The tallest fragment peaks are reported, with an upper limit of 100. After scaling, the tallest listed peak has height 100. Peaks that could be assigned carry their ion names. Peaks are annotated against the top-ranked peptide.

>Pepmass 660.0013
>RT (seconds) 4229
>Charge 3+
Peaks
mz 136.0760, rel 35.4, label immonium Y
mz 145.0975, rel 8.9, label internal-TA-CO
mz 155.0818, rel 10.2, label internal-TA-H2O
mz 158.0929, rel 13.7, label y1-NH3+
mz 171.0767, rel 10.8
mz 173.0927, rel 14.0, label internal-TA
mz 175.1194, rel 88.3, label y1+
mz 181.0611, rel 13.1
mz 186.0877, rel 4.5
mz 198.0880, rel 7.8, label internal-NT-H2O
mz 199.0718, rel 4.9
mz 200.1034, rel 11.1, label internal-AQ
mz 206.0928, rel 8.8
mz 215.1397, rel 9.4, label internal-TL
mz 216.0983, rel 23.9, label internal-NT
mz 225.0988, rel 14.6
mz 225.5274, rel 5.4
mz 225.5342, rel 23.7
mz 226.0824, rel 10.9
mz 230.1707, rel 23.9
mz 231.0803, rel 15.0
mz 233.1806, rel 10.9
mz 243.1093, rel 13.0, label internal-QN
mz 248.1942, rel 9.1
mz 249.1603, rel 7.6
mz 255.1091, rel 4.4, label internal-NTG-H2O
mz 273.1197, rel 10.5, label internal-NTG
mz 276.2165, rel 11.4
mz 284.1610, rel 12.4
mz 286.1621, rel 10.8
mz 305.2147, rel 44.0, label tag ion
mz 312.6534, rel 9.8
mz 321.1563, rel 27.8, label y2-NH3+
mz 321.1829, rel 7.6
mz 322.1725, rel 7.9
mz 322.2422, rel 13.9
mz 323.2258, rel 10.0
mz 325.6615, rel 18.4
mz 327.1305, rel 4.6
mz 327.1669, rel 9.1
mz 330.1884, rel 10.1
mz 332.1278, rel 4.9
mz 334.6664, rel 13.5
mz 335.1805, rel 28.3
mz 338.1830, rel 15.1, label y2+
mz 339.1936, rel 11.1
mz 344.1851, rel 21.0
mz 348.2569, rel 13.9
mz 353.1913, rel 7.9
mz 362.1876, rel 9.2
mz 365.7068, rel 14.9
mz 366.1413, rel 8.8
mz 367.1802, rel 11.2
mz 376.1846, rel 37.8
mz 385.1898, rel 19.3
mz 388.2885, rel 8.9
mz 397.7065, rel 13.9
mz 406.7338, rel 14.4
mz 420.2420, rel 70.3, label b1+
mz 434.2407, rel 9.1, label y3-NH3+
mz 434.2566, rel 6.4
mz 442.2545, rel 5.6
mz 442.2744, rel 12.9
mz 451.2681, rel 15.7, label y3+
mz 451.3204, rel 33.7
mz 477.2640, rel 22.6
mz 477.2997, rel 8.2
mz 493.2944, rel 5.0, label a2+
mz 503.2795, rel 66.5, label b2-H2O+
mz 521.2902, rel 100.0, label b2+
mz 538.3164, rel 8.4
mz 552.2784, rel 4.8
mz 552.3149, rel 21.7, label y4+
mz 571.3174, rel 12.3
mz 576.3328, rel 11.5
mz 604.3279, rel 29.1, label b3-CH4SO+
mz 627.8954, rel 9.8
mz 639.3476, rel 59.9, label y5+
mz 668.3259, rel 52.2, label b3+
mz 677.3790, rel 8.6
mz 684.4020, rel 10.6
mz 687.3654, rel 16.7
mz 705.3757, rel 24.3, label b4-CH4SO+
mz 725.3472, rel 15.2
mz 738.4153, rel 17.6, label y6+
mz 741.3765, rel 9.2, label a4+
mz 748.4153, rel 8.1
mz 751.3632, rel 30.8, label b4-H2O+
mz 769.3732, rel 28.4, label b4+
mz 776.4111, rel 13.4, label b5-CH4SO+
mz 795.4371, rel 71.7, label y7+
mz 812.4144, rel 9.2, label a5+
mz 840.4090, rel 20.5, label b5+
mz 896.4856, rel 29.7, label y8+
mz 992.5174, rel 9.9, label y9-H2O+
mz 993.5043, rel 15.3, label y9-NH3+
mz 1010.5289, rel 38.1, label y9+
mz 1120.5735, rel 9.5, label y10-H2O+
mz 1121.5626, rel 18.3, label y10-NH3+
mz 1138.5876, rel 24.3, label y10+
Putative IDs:
1. [TMTpro]-DTM[Oxidation]TAQNTGVSTLYR - 99%
Mods: a TMTpro tag on the N-terminus and oxidation on M3
Elemental formula: C76[13C]7H137N21[15N]2O30S
Error: +1.1 ppm
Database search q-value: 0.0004

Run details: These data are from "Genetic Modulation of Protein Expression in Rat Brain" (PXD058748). The sample was obtained from Rattus norvegicus. Recorded for this sample: material: whole brain. Protease for the digest: trypsin. For these measurements the instrument was Orbitrap Fusion and fragmentation was done by HCD.